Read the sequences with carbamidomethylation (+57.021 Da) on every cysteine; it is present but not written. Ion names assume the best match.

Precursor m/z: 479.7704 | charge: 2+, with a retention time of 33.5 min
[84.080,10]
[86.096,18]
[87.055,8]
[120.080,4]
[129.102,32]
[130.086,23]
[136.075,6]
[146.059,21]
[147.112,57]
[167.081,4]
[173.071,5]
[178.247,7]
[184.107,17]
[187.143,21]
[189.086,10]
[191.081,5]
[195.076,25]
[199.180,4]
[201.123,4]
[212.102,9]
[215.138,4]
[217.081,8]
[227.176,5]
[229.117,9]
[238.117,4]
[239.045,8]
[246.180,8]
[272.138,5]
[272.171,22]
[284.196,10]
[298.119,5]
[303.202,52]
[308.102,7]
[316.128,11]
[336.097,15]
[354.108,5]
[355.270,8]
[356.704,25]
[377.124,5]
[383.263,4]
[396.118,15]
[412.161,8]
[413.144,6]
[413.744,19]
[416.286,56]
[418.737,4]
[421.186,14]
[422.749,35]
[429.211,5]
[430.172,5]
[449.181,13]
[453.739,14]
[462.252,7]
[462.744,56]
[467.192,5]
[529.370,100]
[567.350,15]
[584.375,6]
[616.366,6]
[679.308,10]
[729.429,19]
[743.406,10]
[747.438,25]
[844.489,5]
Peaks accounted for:
  84.080 Imm-K-NH3
  86.096 Imm-L/I
  87.055 Imm-N
  129.102 y1-H2O
  130.086 y1-NH3
  147.112 y1
  246.180 y2
  284.196 int(ILG)
  298.119 b2-H2O
  303.202 y3
  316.128 b2
  383.263 int(ILGV)
  412.161 b3-H2O
  413.144 b3-NH3
  416.286 y4
  430.172 b3
  529.370 y5
Putative IDs:
1. WENILGVK [85%]
2. EWNILGVK [15%]
Mods: none
Precursor mass error: -2.2 ppm
Intensity explained: 43%
Residues whose order the peaks leave open: W1-E2

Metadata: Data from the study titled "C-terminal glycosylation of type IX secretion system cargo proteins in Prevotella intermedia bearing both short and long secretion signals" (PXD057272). The specimen is from Prevotella intermedia ATCC 25611 = DSM 20706. Experimental condition: strain: ATCC 25611; medium: brain-heart infusion and tryptic soy broth with hemin, vitamin K and cysteine; time: 24 h growth. Peptides were generated by digestion with trypsin. The measurements used Orbitrap Fusion Lumos as the mass spectrometer and HCD for fragmentation.